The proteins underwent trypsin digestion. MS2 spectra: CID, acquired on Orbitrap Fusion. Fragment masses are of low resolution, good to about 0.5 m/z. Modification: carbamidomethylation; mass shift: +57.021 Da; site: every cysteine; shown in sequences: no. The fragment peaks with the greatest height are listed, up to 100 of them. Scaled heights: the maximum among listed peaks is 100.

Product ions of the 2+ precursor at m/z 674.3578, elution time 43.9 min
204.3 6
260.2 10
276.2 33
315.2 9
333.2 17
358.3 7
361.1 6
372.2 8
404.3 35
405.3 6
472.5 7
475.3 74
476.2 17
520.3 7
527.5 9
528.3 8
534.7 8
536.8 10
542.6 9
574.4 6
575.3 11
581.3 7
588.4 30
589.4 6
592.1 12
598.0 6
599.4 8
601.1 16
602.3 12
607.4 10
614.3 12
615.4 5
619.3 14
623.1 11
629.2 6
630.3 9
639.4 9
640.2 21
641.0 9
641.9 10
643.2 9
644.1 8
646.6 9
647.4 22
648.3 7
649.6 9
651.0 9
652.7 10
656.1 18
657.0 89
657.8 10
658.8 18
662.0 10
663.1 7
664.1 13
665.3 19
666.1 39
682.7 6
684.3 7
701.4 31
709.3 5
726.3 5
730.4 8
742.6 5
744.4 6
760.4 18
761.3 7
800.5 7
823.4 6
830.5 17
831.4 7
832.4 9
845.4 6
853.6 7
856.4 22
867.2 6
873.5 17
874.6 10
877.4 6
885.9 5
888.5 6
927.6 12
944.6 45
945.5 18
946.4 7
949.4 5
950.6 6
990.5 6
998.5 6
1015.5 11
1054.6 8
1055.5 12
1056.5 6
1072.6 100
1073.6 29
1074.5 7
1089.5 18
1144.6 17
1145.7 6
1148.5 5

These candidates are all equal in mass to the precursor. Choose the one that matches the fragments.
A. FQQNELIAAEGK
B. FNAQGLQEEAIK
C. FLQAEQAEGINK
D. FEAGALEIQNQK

A. For the b and y ions, the match counts are 18 for A, 7 for B, 3 for C and 8 for D.

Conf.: near certain
Assignments: y2 (204.3) | b2 (276.2) | y3-H2O (315.2) | y3 (333.2) | y4 or b3 (404.3) | y5 (475.3) | y5 13C (476.2) | y10^2 (536.8) | y6 (588.4) | y6 13C (589.4) | y11^2 (601.1) | a5 (619.3) | b5-H2O (629.2) | b5-NH3 (630.3) | b5 (647.4) | b5 13C (648.3) | parent-H2O^2 (665.3) | y7 (701.4) | b6 (760.4) | b6 13C (761.3) | y8 (830.5) | y8 13C (831.4) | a7 (845.4) | b7-NH3 (856.4) | b7 (873.5) | b7 13C (874.6) | y9 (944.6) | y9 13C (945.5) | b9-NH3 (998.5) | b9 (1015.5) | y10-H2O (1054.6) | y10-NH3 (1055.5) | y10-NH3 13C (1056.5) | y10 (1072.6) | y10 13C (1073.6) | b10 (1144.6) | b10 13C (1145.7)